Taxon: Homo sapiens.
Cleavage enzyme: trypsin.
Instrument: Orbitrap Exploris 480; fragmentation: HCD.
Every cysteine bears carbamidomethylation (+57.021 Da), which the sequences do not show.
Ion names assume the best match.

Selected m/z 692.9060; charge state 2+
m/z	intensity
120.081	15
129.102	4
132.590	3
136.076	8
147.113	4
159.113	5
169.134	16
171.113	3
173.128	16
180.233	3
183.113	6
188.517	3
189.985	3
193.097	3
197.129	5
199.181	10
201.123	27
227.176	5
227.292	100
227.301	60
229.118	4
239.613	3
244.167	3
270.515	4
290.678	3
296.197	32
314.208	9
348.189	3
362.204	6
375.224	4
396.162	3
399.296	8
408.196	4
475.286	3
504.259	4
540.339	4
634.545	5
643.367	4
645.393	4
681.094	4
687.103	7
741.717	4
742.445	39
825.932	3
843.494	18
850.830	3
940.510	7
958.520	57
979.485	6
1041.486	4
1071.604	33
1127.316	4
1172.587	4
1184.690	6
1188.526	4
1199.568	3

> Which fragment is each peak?
y10 (958.52), y8 (742.45), y11 (1071.60), b3-H2O (296.20), b2 (201.12), y9 (843.49), a2 (173.13), int. II-CO (199.18), b3 (314.21), y10-H2O (940.51), y4 (362.20), y12 (1184.69), b2-H2O (183.11), int. II (227.18), y7 (645.39), y1 (147.11), b6 (643.37), y1-H2O (129.10), int. ID (229.12), y5 (475.29), int. GI (171.11)

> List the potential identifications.
* ISIIDTPGILSGAK (confidence 99%)

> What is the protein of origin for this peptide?
EH domain-containing protein 2 (EHD2, Q9NZN4), residues 149 to 162.

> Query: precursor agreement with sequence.
The mass error is +0.1 ppm, as the calculated m/z is 692.9059.

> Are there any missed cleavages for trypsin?
None.